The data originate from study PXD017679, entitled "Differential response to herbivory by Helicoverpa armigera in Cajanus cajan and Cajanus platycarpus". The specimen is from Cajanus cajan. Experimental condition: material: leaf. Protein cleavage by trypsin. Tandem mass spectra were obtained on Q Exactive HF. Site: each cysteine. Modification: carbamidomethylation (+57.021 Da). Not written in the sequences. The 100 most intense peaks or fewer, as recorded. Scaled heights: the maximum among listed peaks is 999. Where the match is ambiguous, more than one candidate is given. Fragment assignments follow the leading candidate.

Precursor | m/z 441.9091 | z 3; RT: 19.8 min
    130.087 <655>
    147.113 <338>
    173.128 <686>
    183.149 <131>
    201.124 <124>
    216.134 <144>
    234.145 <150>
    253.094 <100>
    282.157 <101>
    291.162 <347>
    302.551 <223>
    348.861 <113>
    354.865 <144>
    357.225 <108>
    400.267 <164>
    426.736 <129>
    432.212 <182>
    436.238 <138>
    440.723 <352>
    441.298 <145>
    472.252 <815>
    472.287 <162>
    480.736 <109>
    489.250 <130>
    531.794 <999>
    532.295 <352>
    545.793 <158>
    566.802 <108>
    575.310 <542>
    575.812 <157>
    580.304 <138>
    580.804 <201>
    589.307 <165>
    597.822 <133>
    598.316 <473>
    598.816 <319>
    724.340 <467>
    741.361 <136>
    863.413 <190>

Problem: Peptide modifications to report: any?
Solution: Nope.

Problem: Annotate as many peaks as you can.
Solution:
| m/z | ion |
|---|---|
| 147.113 | y(1) +K |
| 234.145 | y(2) +S |
| 426.736 | y(7)^2 |
| 201.124 | b(2) +SL |
| 357.225 | b(3) +R |
| 472.252 | b(4) +D |
| 724.340 | b(6) +HD |
| 489.250 | b(8)^2 +RP |
| 545.793 | b(9)^2 +L |
| 589.307 | b(10)^2 +S |
| 130.087 | y(1)-17 |
| 216.134 | y(2)-18 |
| 863.413 | b(7)-17 |
| 432.212 | b(7)-17^2 |
| 480.736 | b(8)-17^2 |
| 580.304 | b(10)-18^2 |
| 173.128 | a(2) |
| 436.238 | precursor-17^3 |
| 253.094 | internal DH |

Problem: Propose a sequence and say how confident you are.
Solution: SLRDHDRPLSK (confidence 99%)

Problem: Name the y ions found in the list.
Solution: y1, y2 and y7.

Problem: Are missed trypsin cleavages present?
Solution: Number missed: 1, directly after R3.

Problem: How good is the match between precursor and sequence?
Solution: Theoretical m/z 441.9091; mass error 0.0 ppm.